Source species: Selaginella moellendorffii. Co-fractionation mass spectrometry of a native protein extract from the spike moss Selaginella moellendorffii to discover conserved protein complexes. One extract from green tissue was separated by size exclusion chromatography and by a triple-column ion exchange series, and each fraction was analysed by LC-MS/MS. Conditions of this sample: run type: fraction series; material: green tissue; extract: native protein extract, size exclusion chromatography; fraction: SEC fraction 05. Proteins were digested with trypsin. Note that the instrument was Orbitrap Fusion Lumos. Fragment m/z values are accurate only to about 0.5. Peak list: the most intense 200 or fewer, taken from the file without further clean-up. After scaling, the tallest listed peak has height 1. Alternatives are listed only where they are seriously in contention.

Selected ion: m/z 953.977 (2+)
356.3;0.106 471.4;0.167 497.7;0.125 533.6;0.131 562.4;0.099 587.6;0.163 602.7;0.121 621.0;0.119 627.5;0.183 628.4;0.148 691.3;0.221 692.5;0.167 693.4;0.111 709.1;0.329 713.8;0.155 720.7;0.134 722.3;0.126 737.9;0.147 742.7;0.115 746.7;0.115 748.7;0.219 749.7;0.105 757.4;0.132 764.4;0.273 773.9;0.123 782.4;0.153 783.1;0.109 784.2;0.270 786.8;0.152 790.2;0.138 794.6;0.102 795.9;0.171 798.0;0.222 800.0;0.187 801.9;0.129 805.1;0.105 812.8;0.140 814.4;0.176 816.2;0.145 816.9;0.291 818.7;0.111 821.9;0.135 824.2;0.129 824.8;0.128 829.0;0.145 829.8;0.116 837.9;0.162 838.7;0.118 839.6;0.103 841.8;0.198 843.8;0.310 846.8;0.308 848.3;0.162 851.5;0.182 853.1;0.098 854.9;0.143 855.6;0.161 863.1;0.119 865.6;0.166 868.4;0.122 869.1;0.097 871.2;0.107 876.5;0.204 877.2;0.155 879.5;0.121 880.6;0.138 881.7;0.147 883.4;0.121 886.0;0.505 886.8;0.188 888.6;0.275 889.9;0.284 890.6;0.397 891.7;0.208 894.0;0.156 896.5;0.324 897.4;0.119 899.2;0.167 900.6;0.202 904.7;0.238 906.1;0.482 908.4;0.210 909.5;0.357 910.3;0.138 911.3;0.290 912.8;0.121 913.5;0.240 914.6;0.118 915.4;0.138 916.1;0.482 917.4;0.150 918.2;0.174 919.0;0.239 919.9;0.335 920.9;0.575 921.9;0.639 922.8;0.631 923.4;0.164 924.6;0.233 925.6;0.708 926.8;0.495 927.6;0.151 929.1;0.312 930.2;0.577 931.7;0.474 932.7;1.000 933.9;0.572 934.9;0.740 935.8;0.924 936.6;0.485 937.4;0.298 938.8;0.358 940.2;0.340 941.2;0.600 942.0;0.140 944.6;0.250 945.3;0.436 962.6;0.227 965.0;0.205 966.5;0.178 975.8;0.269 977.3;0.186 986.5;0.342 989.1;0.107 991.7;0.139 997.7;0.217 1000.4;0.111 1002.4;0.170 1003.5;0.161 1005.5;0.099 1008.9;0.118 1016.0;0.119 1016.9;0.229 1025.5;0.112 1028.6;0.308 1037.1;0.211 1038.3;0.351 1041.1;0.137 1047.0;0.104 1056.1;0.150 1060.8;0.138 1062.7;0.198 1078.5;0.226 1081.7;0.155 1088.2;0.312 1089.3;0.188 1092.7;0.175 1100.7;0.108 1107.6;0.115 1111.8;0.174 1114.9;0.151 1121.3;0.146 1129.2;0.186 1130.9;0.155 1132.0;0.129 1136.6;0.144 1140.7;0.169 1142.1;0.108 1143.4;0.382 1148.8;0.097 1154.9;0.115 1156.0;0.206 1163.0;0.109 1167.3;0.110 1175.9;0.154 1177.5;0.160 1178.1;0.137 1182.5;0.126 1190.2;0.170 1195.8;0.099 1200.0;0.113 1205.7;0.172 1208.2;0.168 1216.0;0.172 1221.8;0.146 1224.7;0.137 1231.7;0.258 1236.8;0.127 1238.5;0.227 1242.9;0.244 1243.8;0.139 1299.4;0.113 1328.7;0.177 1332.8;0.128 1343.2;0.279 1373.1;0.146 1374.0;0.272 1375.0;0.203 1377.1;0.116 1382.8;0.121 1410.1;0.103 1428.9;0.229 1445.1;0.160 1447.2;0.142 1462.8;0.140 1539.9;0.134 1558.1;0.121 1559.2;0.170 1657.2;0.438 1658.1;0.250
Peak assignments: 941.2 [y8] | 1028.6 [y9 +S] | 1143.4 [y10 +D] | 764.4 [b7] | 966.5 [b9 +DS]
Call: HLVESVVDSAKDEYTSK
How sure: fairly high, 90%
Modified residues: none | Chemical formula: C82H131N21O31 | Calculated mass: 1905.9320 Da | Intensity explained: 4% | Cleavages seen: 3 of 16 | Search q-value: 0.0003 | Protein match: Uncharacterized protein (SELMODRAFT_271490, D8SDK0) | Protein positions: 140-156 | Measured neutral mass: 1905.939 Da | Residues whose order the peaks leave open: H1-V7, A10-K17